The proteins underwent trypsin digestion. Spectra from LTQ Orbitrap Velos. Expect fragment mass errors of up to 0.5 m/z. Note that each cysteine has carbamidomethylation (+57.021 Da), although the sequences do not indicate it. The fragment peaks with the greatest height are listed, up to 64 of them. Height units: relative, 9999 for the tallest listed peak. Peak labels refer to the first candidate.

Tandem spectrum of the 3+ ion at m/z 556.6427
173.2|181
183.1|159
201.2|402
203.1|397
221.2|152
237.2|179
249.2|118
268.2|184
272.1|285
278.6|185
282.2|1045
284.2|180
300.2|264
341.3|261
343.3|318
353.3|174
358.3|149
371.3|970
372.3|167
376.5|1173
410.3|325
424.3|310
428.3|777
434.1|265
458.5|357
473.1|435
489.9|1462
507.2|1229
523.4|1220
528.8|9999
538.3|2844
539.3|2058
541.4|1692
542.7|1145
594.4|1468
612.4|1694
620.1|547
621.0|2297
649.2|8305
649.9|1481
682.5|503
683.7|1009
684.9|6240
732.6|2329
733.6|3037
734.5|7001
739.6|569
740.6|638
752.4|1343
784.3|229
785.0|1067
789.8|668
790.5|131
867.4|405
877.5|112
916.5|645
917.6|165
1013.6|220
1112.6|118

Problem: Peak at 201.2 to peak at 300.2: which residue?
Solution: The gap equals 99.0 and corresponds to valine (V), which has a residue mass of 99.1.

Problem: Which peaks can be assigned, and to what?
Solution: 268.2 = y_2 +SR(+6.02); 752.4 = y_6; 867.4 = y_7 +D; 528.8 = y_9²⁺ +GK(+4.03); 649.2 = y_12²⁺ +GLA; 684.9 = y_13²⁺ +A; 734.5 = y_14²⁺ +V; 489.9 = y_14³⁺; 785.0 = y_15²⁺ +T; 201.2 = b_2 +VT; 300.2 = b_3 +V; 371.3 = b_4 +A; 541.4 = b_6 +GL; 612.4 = b_7 +A; 916.5 = b_10 +GK(+4.03)D; 1013.6 = b_11 +P; 507.2 = b_11²⁺; 1112.6 = b_12 +V; 538.3 = y_4-H2O; 282.2 = b_3-H2O; 523.4 = b_6-H2O; 594.4 = b_7-H2O; 272.1 = a_3; 343.3 = a_4; 376.5 = y_10³⁺ or y_6²⁺; 621.0 = y_11²⁺ or b_13²⁺; 372.3 = b_4 M+1; 917.6 = b_10 M+1

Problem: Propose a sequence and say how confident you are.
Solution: VTVAGLAGK(+4.03)DPVQCSR(+6.02), probability 99%

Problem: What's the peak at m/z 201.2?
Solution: The annotation at m/z 201.2 is b_2, which stands for the first 2 residues (VT), charge 1+.

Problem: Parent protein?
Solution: Parkinson disease protein 7 (PARK7, Q99497), residues 33 to 48.

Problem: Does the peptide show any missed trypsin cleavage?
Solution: No missed sites.

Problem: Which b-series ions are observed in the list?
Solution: b2, b3, b4, b6, b7, b10, b11 and b12.